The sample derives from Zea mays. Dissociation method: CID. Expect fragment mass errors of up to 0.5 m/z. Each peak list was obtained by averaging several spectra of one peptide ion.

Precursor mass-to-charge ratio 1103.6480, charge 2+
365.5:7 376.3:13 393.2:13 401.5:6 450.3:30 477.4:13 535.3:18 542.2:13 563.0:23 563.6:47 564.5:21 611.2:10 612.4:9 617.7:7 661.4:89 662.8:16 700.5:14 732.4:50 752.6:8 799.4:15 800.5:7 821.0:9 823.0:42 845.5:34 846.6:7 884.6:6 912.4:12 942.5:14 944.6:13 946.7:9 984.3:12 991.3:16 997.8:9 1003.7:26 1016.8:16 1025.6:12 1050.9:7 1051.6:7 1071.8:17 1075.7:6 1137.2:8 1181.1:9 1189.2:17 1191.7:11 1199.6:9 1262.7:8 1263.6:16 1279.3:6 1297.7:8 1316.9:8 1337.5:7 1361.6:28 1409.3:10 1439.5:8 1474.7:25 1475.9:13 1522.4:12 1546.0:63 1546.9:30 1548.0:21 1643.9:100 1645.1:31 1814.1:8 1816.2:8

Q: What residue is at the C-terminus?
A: It is lysine (K).

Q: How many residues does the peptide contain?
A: The peptide is 17 residues long.

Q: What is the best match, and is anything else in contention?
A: [+229.1629]-YGLPPSFLSAVLAPSTK[+229.1629] (near certain)

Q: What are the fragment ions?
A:
y1: 376.3
y2: 477.4
y4: 661.4
y5: 732.4
y6: 845.5
y7: 944.6
y13: 1546.9
y14: 1643.9
y16: 1814.1
b1: 393.2
b2: 450.3
b3: 563.6
b7: 991.3
b9: 1191.7
b10: 1262.7
b11: 1361.6
b12: 1474.7
b13: 1546.0
a3: 535.3
b3 M+1: 564.5
y6 M+1: 846.6
y13 M+1: 1548.0
y14 M+1: 1645.1

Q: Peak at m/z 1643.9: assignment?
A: m/z 1643.9 is assigned as y14, that is, the last 14 residues (PPSFLSAVLAPSTK), charge 1+.

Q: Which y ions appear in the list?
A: y1, y2, y4, y5, y6, y7, y13, y14 and y16.

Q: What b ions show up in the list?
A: b1, b2, b3, b7, b9, b10, b11, b12 and b13.